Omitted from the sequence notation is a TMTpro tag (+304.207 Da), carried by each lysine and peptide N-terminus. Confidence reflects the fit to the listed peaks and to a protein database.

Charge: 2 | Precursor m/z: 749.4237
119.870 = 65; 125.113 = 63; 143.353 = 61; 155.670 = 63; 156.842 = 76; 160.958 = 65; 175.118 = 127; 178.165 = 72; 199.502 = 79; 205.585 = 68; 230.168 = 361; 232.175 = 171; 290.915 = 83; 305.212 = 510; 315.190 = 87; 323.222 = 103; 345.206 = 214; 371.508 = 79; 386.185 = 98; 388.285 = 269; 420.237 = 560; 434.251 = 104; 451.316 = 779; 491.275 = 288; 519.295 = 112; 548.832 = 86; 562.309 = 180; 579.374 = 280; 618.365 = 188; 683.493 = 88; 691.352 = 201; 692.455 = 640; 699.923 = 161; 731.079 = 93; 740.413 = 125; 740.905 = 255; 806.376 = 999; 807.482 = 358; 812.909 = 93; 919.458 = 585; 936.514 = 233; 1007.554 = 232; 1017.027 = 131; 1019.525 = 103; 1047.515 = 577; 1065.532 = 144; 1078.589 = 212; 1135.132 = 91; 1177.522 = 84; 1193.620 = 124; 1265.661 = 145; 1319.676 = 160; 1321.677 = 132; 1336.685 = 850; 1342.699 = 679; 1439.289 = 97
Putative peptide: DAEDALQK (low); or DAEADLQK (very low)
Two adjacent residues could be the other way round.
Fragment ions for the first candidate: {"451.316": "y1", "579.374": "y2", "692.455": "y3", "1007.554": "y6", "1078.589": "y7", "420.237": "b1", "491.275": "b2", "806.376": "b5", "919.458": "b6", "1047.515": "b7", "1019.525": "a7", "740.413": "parent-H2O++", "740.905": "parent-NH3++", "305.212": "tag ion"}

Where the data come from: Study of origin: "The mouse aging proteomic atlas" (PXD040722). Origin (species): Mus musculus. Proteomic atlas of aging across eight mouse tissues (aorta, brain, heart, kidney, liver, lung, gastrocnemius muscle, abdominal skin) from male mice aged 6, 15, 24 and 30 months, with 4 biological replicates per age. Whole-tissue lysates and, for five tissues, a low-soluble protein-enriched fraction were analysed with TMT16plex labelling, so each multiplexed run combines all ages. Digestion enzyme: trypsin. The instrument in this experiment was Orbitrap Fusion Lumos.